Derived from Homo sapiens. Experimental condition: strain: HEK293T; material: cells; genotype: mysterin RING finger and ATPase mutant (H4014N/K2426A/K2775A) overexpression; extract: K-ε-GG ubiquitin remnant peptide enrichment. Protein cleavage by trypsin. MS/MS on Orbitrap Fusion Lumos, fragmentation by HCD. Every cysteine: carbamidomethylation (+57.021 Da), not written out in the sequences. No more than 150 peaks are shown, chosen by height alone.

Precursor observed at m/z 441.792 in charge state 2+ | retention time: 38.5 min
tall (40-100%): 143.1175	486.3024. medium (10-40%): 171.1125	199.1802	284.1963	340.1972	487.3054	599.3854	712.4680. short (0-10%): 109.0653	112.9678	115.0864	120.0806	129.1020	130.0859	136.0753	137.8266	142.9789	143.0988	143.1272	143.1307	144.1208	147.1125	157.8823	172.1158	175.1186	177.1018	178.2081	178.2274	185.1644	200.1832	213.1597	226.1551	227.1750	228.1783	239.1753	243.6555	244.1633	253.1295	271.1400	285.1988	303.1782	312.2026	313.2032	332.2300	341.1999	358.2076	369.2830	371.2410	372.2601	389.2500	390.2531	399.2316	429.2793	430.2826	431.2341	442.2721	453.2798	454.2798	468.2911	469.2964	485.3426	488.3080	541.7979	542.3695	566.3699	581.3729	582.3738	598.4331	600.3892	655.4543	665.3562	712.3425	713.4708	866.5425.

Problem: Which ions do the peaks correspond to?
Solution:
y1	147.11
y2	389.25
y3	486.30
y4	599.39
y5	712.47
b2	171.11
b3	284.20
y1-18	129.10
y1-17	130.09
y2-18	371.24
y3-18	468.29
y4-18	581.37
a2	143.12
int(VL-28)	185.16
int(LL-28)	199.18
int(VL)	213.16
int(LL)	227.18
int(PK[+114.0429]-28)	312.20
int(PK[+114.0429])	340.20
int(LPK[+114.0429])	453.28
a2 isotope	144.12
b2 isotope	172.12
int(LL-28) isotope	200.18
int(LL) isotope	228.18
b3 isotope	285.20
int(PK[+114.0429]-28) isotope	313.20
int(PK[+114.0429]) isotope	341.20
y2 isotope	390.25
int(LPK[+114.0429]) isotope	454.28
y3-18 isotope	469.30
y3 isotope	487.31
y3 2nd isotope	488.31
y4-18 isotope	582.37
y4 isotope	600.39
y5 isotope	713.47

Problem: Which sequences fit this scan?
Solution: AVLLPK[+114.0429]K
P(correct): 99%

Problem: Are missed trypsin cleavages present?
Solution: None present.

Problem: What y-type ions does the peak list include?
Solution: y1, y2, y3, y4 and y5.

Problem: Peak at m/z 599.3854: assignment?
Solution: The annotation at m/z 599.3854 is y4, which stands for the last 4 residues (LPKK), charge 1+.